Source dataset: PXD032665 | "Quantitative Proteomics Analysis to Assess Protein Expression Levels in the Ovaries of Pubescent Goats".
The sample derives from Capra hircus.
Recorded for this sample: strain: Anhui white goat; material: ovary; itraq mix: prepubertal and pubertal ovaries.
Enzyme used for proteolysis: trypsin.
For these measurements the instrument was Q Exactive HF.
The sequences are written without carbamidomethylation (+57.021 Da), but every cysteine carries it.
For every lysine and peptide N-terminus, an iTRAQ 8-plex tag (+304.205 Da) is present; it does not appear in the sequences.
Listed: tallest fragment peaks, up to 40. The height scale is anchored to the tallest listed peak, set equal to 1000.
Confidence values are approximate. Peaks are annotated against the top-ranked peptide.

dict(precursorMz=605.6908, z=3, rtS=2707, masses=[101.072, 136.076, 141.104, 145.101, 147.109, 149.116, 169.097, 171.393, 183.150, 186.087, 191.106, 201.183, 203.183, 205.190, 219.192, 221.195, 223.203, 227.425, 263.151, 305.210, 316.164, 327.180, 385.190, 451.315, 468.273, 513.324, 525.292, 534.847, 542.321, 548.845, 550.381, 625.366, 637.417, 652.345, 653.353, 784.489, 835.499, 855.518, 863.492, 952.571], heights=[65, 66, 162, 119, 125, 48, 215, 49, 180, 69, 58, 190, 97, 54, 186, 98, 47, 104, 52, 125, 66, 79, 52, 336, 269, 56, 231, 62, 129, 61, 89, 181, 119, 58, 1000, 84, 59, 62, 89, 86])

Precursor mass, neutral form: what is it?
It comes to 1814.051 Da, via (m/z − 1.00728) × 3.

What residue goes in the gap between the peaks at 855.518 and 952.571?
They sit 97.053 apart, and that matches proline (P) (residue mass 97.053).

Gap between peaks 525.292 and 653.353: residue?
The distance between the peaks is 128.061, which fits the residue mass of glutamine (Q), 128.059.

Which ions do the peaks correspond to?
451.315 is y1+, 550.381 is y2+, 637.417 is y3+, 784.489 is y4+, 855.518 is y5+, 952.571 is y6+, 468.273 is b1+, 525.292 is b2+, 653.353 is b3+, 863.492 is b5+, 625.366 is a3+, 169.097 is internal PA, 186.087 is internal GQ, 316.164 is internal PAF, 101.072 is immonium Q, 136.076 is immonium Y, 305.210 is tag ion

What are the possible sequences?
{"YGQPLPAFSVK": "near certain, 99%"}

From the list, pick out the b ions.
b1, b2, b3 and b5.

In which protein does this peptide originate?
Insulin-like growth factor-binding protein 3 (IGFBP3, A0A452FXE6), residues 270 to 280; it is shared, with other genes numbering 1.

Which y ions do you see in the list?
y1, y2, y3, y4, y5 and y6.

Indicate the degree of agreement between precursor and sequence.
A theoretical m/z of 605.6923 puts the error at -2.5 ppm.